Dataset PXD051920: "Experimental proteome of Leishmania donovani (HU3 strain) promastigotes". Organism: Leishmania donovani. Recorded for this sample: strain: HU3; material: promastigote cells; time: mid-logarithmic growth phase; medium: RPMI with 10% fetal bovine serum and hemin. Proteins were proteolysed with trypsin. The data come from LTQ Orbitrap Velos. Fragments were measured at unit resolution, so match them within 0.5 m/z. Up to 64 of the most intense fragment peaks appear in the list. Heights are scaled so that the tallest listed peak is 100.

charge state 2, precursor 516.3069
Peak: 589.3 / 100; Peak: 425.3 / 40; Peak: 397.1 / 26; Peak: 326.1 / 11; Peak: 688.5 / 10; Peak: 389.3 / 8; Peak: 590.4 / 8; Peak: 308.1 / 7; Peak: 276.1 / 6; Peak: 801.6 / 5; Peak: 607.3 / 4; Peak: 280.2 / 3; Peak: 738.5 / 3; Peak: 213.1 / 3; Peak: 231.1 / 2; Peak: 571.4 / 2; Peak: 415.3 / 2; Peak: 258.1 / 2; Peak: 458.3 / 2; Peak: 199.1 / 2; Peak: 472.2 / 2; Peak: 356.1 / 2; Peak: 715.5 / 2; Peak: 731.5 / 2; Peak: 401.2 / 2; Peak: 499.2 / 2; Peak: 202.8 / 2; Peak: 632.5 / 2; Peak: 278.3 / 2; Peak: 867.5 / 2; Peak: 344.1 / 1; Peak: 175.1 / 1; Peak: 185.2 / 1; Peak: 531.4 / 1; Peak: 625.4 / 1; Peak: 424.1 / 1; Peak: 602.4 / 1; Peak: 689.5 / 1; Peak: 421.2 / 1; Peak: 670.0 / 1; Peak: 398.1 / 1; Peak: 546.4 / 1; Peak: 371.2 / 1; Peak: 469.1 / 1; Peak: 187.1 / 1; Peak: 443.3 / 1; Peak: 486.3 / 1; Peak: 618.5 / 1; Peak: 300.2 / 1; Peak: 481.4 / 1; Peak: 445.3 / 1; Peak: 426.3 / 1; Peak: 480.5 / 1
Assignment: ETLVSLLEK (confident)
Formula: C46H82N10O16
Monoisotopic mass: 1030.5910 Da
Backbone bonds with an ion: 5 of 8
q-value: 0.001
Protein match: AMMECR1, putative (CGC20_33645, A0A3Q8IJ16)
Protein positions: 143-151
Protein's organism: Leishmania donovani
Stretches of unproven order: E1-T2, S5-L6, E8-K9
Assignments: y2 at 276.1, y3 at 389.3, y5 at 589.3, y6 at 688.5, y7 at 801.6, b2 at 231.1, y2-H2O at 258.1, y5-H2O at 571.4, b2-H2O at 213.1, b3-H2O at 326.1, b4-H2O at 425.3, b7-H2O at 738.5, a4 at 415.3, b4-H2O iso1 at 426.3, y5 iso1 at 590.4, y6 iso1 at 689.5